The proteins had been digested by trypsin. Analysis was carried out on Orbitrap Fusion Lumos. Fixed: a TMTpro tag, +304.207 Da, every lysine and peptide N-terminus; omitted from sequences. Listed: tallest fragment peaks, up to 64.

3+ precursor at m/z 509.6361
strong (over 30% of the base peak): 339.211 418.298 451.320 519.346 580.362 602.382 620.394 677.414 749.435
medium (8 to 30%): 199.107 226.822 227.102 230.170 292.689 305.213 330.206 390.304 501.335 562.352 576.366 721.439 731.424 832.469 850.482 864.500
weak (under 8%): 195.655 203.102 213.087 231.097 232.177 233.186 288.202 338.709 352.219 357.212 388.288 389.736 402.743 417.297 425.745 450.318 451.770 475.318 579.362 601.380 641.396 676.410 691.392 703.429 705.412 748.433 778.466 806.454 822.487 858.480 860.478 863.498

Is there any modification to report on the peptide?
None.

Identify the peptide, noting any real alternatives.
ITTETPEK (99%)

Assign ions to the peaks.
451.320 (y1), 580.362 (y2), 339.211 (y3^2), 749.435 (b4), 677.414 (y3), 418.298 (b1), 602.382 (b3-H2O), 620.394 (b3), 519.346 (b2), 562.352 (y2-H2O), 850.482 (b5), 199.107 (internal TP), 721.439 (a4), 501.335 (b2-H2O), 305.213 (tag ion), 731.424 (b4-H2O), 390.304 (a1), 227.102 (internal PE), 832.469 (b5-H2O), 330.206 (y3-H2O^2), 231.097 (internal TE), 213.087 (internal TE-H2O), 389.736 (y4^2), 822.487 (a5), 203.102 (internal TT), 778.466 (y4)

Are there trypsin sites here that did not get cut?
No missed sites.

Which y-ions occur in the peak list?
y1, y2, y3 and y4.

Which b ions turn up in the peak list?
b1, b2, b3, b4 and b5.

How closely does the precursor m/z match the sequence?
m/z calculated: 509.6356. Resulting error: +1.0 ppm.